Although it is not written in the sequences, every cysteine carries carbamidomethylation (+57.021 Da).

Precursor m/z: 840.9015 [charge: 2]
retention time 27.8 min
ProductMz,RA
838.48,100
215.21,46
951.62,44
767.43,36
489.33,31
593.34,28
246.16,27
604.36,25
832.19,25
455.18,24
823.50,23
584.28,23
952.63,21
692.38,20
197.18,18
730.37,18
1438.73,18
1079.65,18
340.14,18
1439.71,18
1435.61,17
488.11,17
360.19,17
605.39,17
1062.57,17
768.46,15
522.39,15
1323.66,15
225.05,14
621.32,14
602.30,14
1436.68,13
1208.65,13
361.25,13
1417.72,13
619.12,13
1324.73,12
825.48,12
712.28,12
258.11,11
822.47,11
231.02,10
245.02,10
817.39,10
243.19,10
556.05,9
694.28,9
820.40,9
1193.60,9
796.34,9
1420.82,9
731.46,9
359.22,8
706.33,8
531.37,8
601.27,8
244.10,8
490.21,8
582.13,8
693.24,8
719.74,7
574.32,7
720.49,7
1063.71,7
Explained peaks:
246.16	y2 +VK
361.25	y3 +D
489.33	y4 +K
604.36	y5 +D
767.43	y6 +Y
838.48	y7 +A
951.62	y8 +I
1079.65	y9 +Q
1208.65	y10 +E
1323.66	y11 +D
1438.73	y12 +D
719.74	y12^2
243.19	b2 +EL
602.30	b5 +DDE
730.37	b6 +Q
1435.61	b12
1062.57	y9-17
340.14	b3-18
455.18	b4-18
584.28	b5-18
712.28	b6-18
825.48	b7-18
1417.72	b12-18
215.21	a2
574.32	a5
832.19	prec-18^2
490.21	y4 13C
731.46	b6 13C
768.46	y6 13C
952.63	y8 13C
1063.71	y9-17 13C
1324.73	y11 13C
1436.68	b12 13C
1439.71	y12 13C
Peptide: ELDDEQIAYDKDVK (almost certain)
Chemical formula: C72H113N17O29
Calculated monoisotopic mass: 1679.7890 Da
Precursor mass error: -0.3 ppm
Bond coverage: 11 of 13
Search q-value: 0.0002
Order not fixed by the main ion series: E1-L2, V13-K14

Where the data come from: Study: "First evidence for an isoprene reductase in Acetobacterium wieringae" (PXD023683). Recorded for this sample: organism: enrichment culture (Acetobacterium wieringae and Comamonas sp.); material: cells; medium: H2/bicarbonate minimal medium; treatment: isoprene; time: 10 days. Proteins were proteolysed with trypsin. Acquired on Orbitrap Fusion Lumos with HCD. Low-resolution MS/MS; allow 0.5 m/z on fragment masses.